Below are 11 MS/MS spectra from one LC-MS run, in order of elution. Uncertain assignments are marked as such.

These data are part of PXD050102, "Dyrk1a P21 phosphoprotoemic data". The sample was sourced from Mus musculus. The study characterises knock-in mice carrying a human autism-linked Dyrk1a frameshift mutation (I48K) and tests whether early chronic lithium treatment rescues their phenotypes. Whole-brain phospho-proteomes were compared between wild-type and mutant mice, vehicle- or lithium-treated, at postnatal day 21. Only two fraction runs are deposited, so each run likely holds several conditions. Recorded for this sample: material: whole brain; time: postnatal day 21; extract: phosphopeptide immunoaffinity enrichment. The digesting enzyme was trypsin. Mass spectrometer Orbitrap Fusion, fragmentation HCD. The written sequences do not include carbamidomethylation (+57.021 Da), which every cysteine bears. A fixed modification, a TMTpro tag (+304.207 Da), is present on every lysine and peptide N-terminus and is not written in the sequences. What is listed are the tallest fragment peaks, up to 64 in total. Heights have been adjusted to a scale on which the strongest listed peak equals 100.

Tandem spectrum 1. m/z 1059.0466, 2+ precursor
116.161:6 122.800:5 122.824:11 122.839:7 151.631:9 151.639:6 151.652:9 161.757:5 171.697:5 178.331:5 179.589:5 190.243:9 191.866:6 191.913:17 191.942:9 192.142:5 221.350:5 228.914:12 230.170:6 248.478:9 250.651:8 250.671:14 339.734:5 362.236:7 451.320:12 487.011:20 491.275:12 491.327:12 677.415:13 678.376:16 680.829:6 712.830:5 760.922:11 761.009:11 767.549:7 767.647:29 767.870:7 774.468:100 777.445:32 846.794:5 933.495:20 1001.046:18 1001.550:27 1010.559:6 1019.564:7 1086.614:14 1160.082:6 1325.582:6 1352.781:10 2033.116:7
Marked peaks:
451.32 → y1
677.42 → y3
774.47 → y4
1086.61 → y7
362.24 → b1
678.38 → b4
777.45 → b5
933.50 → b7-H3PO4
Rank 1: GTSQVSS[Phospho]PSQPPEK
How sure: 85%
Other possibilities: GTSQVS[Phospho]SPSQPPEK - 10%
Localization is not certain.
Formula: C75[13C]14H148N19[15N]4O33P
Theoretical neutral mass: 2116.0699 Da
Residues the ladder does not order: T2-Q4, S6-S7, P8-Q10, P12-E13

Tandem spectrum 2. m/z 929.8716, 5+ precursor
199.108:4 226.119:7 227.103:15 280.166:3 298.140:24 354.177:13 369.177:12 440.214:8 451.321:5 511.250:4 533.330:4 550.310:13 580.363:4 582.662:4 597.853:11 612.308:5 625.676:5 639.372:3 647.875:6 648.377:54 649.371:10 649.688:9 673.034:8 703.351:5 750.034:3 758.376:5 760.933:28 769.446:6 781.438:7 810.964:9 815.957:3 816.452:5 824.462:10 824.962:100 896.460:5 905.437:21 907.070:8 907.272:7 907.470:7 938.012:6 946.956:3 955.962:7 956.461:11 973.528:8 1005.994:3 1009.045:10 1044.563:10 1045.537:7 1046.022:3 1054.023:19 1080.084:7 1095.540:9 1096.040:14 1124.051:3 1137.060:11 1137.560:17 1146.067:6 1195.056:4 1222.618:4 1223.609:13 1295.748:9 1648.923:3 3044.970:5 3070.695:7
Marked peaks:
451.32 → y1
580.36 → y2
781.44 → y4
1222.62 → y8
533.33 → b4^2
597.85 → b5^2
1295.75 → b6
648.38 → b6^2
760.93 → b8^2
1648.92 → b9
824.96 → b9^2
938.01 → b11^2
973.53 → b12^2
1009.05 → b13^2
1044.56 → b14^2
1080.08 → b15^2
639.37 → b6-H2O^2
815.96 → b9-H2O^2
816.45 → b9-NH3^2
199.11 → int TP
226.12 → int PQ
227.10 → int PE
298.14 → int PEA
354.18 → int PQQ
369.18 → int PEAA
440.21 → int PEAAA
511.25 → int PEAAAA
Rank 1: KAQEETPQQPEAAAAVTTPVTPAGHS[Phospho]HPETNSNEK
How sure: 25%
Other possibilities: KAQEETPQQPEAAAAVTT[Phospho]PVTPAGHSHPETNSNEK - 25%; KAQEETPQQPEAAAAVTTPVT[Phospho]PAGHSHPETNSNEK - 25%; KAQEETPQQPEAAAAVT[Phospho]TPVTPAGHSHPETNSNEK - 5%
Localization is not certain.

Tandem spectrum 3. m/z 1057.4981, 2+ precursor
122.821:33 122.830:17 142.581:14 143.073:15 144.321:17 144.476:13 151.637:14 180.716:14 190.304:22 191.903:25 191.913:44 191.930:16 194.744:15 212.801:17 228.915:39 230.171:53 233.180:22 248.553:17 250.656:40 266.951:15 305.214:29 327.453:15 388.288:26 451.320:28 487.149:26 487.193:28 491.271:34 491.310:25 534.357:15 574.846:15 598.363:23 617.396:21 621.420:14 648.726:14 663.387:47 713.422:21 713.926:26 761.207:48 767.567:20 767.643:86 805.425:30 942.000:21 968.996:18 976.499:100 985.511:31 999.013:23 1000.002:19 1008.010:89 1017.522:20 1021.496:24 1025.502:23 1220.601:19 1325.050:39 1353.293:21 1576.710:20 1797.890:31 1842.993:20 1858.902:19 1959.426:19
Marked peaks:
451.32 → y1
598.36 → y2
491.27 → b2
805.43 → b4
1021.50 → b6
1220.60 → b8
1025.50 → parent-CH4SO^2
305.21 → whole tag
Rank 1: GEWQSEAQDT[Phospho]M[Oxidation]K
How sure: 90%
Formula: C74[13C]14H139N18[15N]4O33PS
Theoretical neutral mass: 2112.9684 Da
Residues the ladder does not order: G1-E2, W3-Q4, S5-E6, A7-Q8, D9-T10

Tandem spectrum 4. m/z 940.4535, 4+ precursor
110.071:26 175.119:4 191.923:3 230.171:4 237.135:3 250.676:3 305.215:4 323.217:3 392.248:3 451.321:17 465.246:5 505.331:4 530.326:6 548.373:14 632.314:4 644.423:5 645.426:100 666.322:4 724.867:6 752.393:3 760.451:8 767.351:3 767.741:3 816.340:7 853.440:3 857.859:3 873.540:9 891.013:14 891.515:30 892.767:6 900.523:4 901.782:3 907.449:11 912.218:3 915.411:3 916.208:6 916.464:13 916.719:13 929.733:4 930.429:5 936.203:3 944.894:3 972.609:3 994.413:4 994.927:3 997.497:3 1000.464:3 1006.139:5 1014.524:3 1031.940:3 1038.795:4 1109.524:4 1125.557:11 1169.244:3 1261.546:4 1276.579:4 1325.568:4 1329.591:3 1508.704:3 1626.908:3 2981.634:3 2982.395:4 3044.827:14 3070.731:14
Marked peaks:
451.32 → y1
548.37 → y2
645.43 → y3
323.22 → y3^2
760.45 → y4
873.54 → y5
972.61 → y6
392.25 → b1
505.33 → b2
752.39 → b4
853.44 → b5
997.50 → b7
1125.56 → b8
816.34 → b12^2
1031.94 → b17^2
1261.55 → b21^2
1325.57 → b22^2
929.73 → b23^3
1038.80 → b26^3
666.32 → b10-H3PO4^2
767.35 → b12-H3PO4^2
857.86 → b13-H2O^2
944.89 → b15-H2O^2
1276.58 → b22-H3PO4^2
1508.70 → b26-H3PO4^2
936.20 → parent-NH3^4
237.14 → int HV
465.25 → int HVLD
110.07 → Imm-H
305.22 → whole tag
Rank 1: SISCTSGQHS[Phospho]SDTSSVGTQTEQHVLDPPK
How sure: 90%
Other possibilities: SISCTSGQHSS[Phospho]DTSSVGTQTEQHVLDPPK - 5%
Localization is not certain.
Formula: C140[13C]14H251N40[15N]4O60PS
Theoretical neutral mass: 3757.7752 Da
Residues the ladder does not order: S3-C4, S6-G7, H9-D12, T13-G17, T18-E21

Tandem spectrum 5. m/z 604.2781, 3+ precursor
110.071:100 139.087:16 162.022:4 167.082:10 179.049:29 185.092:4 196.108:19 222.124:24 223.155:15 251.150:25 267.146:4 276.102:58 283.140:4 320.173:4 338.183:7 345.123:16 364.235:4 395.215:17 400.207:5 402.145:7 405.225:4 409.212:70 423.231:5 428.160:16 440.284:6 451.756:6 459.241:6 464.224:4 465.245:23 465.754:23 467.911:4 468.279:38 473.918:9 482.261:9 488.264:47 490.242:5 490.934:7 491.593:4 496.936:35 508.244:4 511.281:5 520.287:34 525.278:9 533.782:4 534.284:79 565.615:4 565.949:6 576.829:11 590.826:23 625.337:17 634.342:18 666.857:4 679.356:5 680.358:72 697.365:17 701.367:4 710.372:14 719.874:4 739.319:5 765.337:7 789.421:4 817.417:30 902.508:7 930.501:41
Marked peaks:
179.05 → y1
276.10 → y2
468.28 → b1
680.36 → b3
817.42 → b4
409.21 → b4^2
930.50 → b5
465.75 → b5^2
534.28 → b6^2
590.83 → b7^2
634.34 → b8^2
345.12 → y3-H3PO4
400.21 → b4-H2O^2
525.28 → b6-H2O^2
625.34 → b8-H2O^2
440.28 → a1
789.42 → a4
902.51 → a5
223.16 → int HL-CO
251.15 → int HL
320.17 → int HIS-H2O
338.18 → int HIS
364.24 → int LHI
110.07 → Imm-H
Rank 1: YPDHLHISTS[Phospho]PC
How sure: 90%
Formula: C70[13C]7H117N18[15N]2O26PS
Theoretical neutral mass: 1809.8082 Da
Residues the ladder does not order: P2-D3, T9-S10

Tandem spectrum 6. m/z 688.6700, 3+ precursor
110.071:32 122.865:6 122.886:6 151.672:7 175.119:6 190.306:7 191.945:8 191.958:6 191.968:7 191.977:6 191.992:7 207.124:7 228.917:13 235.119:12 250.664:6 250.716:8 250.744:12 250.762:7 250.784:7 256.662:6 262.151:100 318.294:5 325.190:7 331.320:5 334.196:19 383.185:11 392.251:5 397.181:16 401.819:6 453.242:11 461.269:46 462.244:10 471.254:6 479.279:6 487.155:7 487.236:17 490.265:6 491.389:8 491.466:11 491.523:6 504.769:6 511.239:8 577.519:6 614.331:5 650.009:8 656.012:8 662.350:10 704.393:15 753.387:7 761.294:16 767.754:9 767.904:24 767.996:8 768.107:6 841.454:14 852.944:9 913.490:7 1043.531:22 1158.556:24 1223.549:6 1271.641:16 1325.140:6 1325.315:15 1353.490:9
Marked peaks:
175.12 → y1
262.15 → y2
490.27 → y4
704.39 → y6
841.45 → y7
1043.53 → y9
1158.56 → y10
1271.64 → y11
753.39 → y13^2
392.25 → b1
397.18 → b4^2
511.24 → b6^2
1223.55 → b8
461.27 → b2-H3PO4
462.24 → b6-H3PO4^2
852.94 → b13-H3PO4^2
656.01 → parent-H3PO4^3
207.12 → int PH-CO
235.12 → int PH
110.07 → Imm-H
Rank 1: SS[Phospho]PHLDMAHTLLDSR
How sure: 98%
Formula: C78[13C]7H140N23[15N]2O30PS
Theoretical neutral mass: 2062.9832 Da
Residues the ladder does not order: P3-H4, M7-A8, T10-L11, L12-D13

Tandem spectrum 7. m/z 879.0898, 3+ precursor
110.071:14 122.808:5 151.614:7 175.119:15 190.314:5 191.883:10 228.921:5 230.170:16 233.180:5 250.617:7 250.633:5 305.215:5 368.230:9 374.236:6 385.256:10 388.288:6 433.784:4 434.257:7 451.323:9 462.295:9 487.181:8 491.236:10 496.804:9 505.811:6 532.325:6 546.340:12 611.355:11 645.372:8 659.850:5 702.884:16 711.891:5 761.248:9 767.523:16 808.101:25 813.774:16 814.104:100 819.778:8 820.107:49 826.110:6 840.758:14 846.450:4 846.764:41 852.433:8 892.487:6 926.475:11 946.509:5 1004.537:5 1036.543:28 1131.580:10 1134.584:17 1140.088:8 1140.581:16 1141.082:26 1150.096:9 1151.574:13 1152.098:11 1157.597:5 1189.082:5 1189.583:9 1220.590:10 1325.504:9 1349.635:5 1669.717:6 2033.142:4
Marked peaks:
175.12 → y1
385.26 → y3
532.33 → y4
892.49 → y8
1036.54 → y10
434.26 → b1
433.78 → b2^2
462.30 → b3^2
659.85 → b6^2
368.23 → y3-NH3
496.80 → b4-H3PO4^2
546.34 → b5-H3PO4^2
305.22 → whole tag
Rank 1: EKGS[Phospho]VES[Phospho]NGSSTATFPLR
How sure: 98%
Formula: C94[13C]14H179N25[15N]4O42P2
Theoretical neutral mass: 2634.2589 Da
Residues the ladder does not order: S4-E6, S7-N8, G9-S10, S11-T14, P16-L17

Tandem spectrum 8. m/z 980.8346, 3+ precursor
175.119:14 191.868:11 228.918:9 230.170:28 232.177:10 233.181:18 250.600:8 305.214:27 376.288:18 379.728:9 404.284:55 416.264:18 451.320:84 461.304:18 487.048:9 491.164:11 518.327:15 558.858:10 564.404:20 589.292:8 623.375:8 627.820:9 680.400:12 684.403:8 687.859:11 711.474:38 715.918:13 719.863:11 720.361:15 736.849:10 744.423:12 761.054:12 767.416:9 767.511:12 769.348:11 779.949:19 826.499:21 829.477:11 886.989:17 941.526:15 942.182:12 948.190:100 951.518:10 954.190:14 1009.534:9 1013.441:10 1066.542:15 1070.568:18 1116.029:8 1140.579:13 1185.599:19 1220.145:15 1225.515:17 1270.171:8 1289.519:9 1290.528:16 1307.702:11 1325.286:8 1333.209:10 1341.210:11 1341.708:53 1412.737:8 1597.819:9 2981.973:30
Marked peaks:
451.32 → y1
564.40 → y2
711.47 → y3
826.50 → y4
941.53 → y5
1070.57 → y6
1185.60 → y7
1412.74 → y10
1597.82 → y13
404.28 → b1
461.30 → b2
518.33 → b3
1220.15 → y19-H3PO4^2
684.40 → b5-H3PO4
558.86 → b6-H3PO4^2
623.38 → b7-H3PO4^2
680.40 → b9-H3PO4^2
715.92 → b10-H3PO4^2
744.42 → b11-H3PO4^2
779.95 → b12-H3PO4^2
829.48 → b13-H3PO4^2
886.99 → b14-H3PO4^2
951.52 → b15-H3PO4^2
1066.54 → b17-H3PO4^2
376.29 → a1
948.19 → parent-H3PO4^3
305.21 → whole tag
Rank 1: VGGPS[Phospho]KEGGAGAVDEDDFIK
How sure: 90%
Formula: C107[13C]21H206N25[15N]6O44P
Theoretical neutral mass: 2939.5099 Da
Residues the ladder does not order: P4-E7, G8-A10, G11-V13

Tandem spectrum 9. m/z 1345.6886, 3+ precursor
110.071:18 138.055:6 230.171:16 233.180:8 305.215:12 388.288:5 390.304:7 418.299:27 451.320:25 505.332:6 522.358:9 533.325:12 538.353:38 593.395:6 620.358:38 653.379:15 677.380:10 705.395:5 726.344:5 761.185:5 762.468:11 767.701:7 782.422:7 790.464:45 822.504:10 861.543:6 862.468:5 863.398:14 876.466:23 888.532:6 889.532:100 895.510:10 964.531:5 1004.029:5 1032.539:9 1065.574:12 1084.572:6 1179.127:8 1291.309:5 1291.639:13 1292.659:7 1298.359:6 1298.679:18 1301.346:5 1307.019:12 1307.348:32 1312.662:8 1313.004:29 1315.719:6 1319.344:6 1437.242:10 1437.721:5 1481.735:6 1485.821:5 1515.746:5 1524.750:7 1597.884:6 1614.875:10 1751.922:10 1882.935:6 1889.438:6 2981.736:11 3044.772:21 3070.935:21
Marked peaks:
451.32 → y1
538.35 → y2
653.38 → y3
782.42 → y4
895.51 → y5
418.30 → b1
505.33 → b2
620.36 → b3
677.38 → b4
790.46 → b5
889.53 → b6
1485.82 → b12
1614.88 → b13
1751.92 → b14
876.47 → b14^2
1004.03 → b17^2
1032.54 → b18^2
1179.13 → b21^2
964.53 → y6-H3PO4
1065.57 → y7-H3PO4
1481.74 → y11-H3PO4
1524.75 → y27-H3PO4^2
390.30 → a1
762.47 → a5
861.54 → a6
110.07 → Imm-H
305.22 → whole tag
Rank 1: LSDGLVPSQGNIEHPTGGPPVVTAEDTS[Phospho]LEDSK
How sure: 85%
Other possibilities: LSDGLVPSQGNIEHPTGGPPVVTAEDT[Phospho]SLEDSK - 5%
Localization is not certain.
Formula: C158[13C]14H279N40[15N]4O64P
Theoretical neutral mass: 4034.0018 Da
Residues the ladder does not order: P7-I12, P15-G17, P19-V21, V22-S28

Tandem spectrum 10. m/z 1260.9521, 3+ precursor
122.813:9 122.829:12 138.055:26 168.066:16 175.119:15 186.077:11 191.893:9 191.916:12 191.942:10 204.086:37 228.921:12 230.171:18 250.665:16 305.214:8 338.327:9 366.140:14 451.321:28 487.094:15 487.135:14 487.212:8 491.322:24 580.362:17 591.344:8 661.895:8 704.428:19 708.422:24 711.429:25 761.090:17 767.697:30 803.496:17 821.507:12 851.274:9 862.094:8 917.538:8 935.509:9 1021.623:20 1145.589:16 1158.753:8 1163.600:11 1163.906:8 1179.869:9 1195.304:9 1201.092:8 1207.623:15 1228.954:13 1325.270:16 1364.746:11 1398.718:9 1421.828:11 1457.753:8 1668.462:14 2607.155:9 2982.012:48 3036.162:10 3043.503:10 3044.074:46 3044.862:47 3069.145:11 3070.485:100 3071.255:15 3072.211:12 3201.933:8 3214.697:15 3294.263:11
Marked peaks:
451.32 → y1
580.36 → y2
708.42 → y3
821.51 → y4
1021.62 → y6
591.34 → b3
704.43 → b4
803.50 → b5
917.54 → b6
305.21 → whole tag
Rank 1: SQAIVNQNS[Phospho]ETELM[Oxidation]LEGDDDAVSLLQEK
How sure: 70%
Other possibilities: SQAIVNQNSET[Phospho]ELM[Oxidation]LEGDDDAVSLLQEK - 20%
Localization is not certain.

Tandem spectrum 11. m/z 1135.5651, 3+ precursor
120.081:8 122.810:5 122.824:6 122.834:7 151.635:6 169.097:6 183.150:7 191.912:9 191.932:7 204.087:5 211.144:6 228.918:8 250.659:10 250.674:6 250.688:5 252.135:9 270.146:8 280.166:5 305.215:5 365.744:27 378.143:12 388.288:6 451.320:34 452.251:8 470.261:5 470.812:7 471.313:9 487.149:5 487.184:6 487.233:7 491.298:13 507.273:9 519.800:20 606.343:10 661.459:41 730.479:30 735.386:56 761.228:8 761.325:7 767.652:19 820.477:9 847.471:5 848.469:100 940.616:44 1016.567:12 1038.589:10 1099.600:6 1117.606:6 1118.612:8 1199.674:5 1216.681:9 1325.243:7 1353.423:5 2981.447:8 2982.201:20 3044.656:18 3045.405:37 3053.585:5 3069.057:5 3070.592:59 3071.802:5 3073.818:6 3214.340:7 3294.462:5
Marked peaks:
451.32 → y1
661.46 → y3
1038.59 → y6
519.80 → y6^2
507.27 → b2
606.34 → b3
735.39 → b4
848.47 → b5
1016.57 → b7
1117.61 → b8
1216.68 → b9
730.48 → y4-H3PO4
365.74 → y4-H3PO4^2
940.62 → y6-H3PO4
470.81 → y6-H3PO4^2
1099.60 → b8-H2O
820.48 → a5
169.10 → int PA
183.15 → int IP-CO
211.14 → int IP
252.14 → int PAT-H2O
270.15 → int PAT
378.14 → int PLS[Phospho]
470.26 → int PATVT
120.08 → Imm-F
305.22 → whole tag
471.31 → y6-H3PO4^2 iso1
1118.61 → b8 iso1
Rank 1: SDVEIPATVTAFSFEDDS[Phospho]APLS[Phospho]PLK
How sure: 55%
Other possibilities: SDVEIPATVTAFS[Phospho]FEDDSAPLS[Phospho]PLK - 20%; SDVEIPATVT[Phospho]AFSFEDDSAPLS[Phospho]PLK - 15%
Localization is not certain.